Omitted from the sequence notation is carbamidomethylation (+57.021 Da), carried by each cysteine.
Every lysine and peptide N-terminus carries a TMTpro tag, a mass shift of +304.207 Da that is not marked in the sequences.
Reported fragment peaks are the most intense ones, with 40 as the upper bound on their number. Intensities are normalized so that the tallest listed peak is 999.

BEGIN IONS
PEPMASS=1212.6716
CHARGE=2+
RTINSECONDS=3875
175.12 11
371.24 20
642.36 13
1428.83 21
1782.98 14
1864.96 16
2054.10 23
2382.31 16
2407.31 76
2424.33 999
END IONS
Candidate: VRPGSVLAAAMAPQEAAEPVR
Confidence: 0.90
Alternatives: none
Modified residues: only the fixed ones; Formula: C99[13C]7H179N29[15N]2O31S; Cleavages seen: 5 of 20; Source protein: G protein-regulated inducer of neurite outgrowth 1 (Gprin1, A0A8I6AJM0); Position in protein: 797-817; Species: Rattus norvegicus; Precursor neutral mass: 2423.329 Da; Order not shown by the fragments: V1-R2, P3-A12, P13-E15, A16-E18, P19-V20
Assigned peaks:
ion	m/z
y1	175.12
y3	371.24
y6	642.36
y19	1864.96
b12	1428.83
b15	1782.98
b18	2054.10
precursor	2424.33

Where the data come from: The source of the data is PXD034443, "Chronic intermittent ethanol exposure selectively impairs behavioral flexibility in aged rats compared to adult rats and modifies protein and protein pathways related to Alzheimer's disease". Sample from Rattus norvegicus. The sample: material: hippocampus; time: aged (70 weeks old at start); tmt mix: ethanol gavage and water gavage rats; fraction: 7. Peptides were generated by digestion with trypsin. Instrument for these spectra: Q Exactive HF.